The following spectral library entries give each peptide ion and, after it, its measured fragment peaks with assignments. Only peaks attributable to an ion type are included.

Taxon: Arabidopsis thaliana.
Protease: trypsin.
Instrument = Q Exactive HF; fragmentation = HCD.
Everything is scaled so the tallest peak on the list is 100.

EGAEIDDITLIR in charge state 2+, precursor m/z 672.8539
102.0555 15 a1
129.0660 3 internal-GA
169.0610 7 b2-H2O
173.0919 3 internal-AE-CO
175.1190 19 y1
187.0714 16 b2
197.1288 5 internal-IT-H2O
201.0871 31 internal-AE
215.1395 4 internal-IT
240.0980 16 b3-H2O
258.1085 20 b3
288.2029 11 y2
314.1703 3 internal-AEI
344.1454 3 internal-IDD
359.1573 5 a4
369.1404 44 b4-H2O
371.1916 3 internal-GAEI
387.1513 22 b4
401.2875 10 y3
472.2430 5 a5
482.2257 6 b5-H2O
500.2338 4 b5
502.3345 28 y4
615.4193 21 y5
730.4457 26 y6
827.4635 3 y7-H2O
845.4733 100 y7
958.5572 46 y8
1069.5923 4 y9-H2O
1087.5974 17 y9
Confidence in the match: 99%

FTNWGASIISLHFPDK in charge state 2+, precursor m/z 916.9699
120.0811 60 F immonium
129.1027 14 y1-H2O
147.1127 21 y1
159.0917 17 W immonium
221.1284 21 a2
231.1133 20 b2-H2O
249.1237 32 b2
273.1346 34 internal-NW-CO
301.1294 22 internal-NW
345.1556 50 b3-H2O
358.1509 12 internal-NWG
359.1927 100 y3
363.1663 53 b3
506.2621 46 y4
521.2520 31 a4
549.2462 13 b4
589.2419 11 b5-NH3
660.2732 13 b6-NH3
735.8942 14 y13²⁺
756.4028 13 y6
792.9111 16 y14²⁺
843.4371 57 y7
908.4537 29 parent-NH3²⁺
956.5203 46 y8
990.5024 42 b9
1069.6083 23 y9
1156.6376 61 y10
1227.6708 28 y11
1284.6958 95 y12
1327.6779 11 b12
1470.7725 23 y13
1474.7439 13 b13
Confidence in the match: 99%